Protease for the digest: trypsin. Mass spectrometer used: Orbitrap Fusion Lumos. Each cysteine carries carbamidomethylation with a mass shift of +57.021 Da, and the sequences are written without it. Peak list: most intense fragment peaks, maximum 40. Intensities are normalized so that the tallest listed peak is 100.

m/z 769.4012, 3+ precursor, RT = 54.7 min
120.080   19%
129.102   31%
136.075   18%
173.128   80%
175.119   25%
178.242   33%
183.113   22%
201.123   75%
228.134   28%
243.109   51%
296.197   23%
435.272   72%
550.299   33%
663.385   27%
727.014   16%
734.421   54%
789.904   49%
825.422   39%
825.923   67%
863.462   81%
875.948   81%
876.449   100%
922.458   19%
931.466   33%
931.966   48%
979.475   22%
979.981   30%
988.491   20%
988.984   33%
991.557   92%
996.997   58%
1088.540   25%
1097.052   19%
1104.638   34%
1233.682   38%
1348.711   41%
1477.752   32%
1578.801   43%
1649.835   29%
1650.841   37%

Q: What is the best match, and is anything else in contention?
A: ISINQTATEDEIKEALDFLR - 99%

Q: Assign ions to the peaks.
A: y15++ iso1 876.449, y8 991.557, y7 863.462, y15++ 875.948, a2 173.128, b2 201.123, y3 435.272, y14++ iso1 825.923, y17++ 996.997, y6 734.421, internal-NQ 243.109, y13++ 789.904, y16-NH3++ iso1 931.966, y13 1578.801, y11 1348.711, y14++ 825.422, y10 1233.682, y14 iso1 1650.841, y9 1104.638, y17-NH3++ iso1 988.984, y16-NH3++ 931.466, y4 550.299, y12 1477.752, y14 1649.835, internal-IN 228.134, y5 663.385, y19-NH3++ 1088.540, y1 175.119, b3-H2O 296.197, b2-H2O 183.113, y17-NH3++ 988.491, imm F 120.080, y19++ 1097.052

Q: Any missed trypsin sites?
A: Uncut after K13; total 1.

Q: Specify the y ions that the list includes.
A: y1, y3, y4, y5, y6, y7, y8, y9, y10, y11, y12, y13, y14, y15, y17 and y19.

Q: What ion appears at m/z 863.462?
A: The peak at m/z 863.462 is y7: the last 7 residues (EALDFLR), charge 1+.

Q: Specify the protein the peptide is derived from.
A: 3-dehydroquinate synthase (aroB, A0A2D3NDH9), residues 327 to 346.